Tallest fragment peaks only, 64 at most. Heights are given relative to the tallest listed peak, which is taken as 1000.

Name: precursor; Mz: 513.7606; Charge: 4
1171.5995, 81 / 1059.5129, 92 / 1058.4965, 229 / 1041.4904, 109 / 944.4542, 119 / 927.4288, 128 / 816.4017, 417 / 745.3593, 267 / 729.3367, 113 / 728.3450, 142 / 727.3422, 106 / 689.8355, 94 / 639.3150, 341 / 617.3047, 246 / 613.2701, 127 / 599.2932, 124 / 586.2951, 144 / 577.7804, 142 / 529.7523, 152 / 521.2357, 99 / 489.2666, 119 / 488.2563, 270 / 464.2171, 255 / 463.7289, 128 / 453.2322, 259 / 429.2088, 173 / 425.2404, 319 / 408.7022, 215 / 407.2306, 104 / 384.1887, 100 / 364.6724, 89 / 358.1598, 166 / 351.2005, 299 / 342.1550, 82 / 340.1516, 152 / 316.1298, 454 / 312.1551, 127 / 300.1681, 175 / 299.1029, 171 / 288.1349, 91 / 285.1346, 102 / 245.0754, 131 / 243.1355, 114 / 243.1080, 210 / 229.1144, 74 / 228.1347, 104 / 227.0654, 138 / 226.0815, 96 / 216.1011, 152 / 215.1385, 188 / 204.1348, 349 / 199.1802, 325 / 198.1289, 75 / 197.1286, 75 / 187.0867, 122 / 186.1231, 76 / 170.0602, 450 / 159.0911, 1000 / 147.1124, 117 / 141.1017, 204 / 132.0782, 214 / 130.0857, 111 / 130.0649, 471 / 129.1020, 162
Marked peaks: none made
Best candidate: no confident match
Precursor neutral mass: 2051.013 Da

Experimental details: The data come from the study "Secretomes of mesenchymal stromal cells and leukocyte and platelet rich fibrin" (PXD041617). The sample was sourced from Homo sapiens. Sample conditions: material: L-PRF conditioned medium; extract: conditioned medium, 3 kDa ultrafiltration. Proteolysis was carried out with trypsin. Acquisition: HCD on LTQ Orbitrap Elite.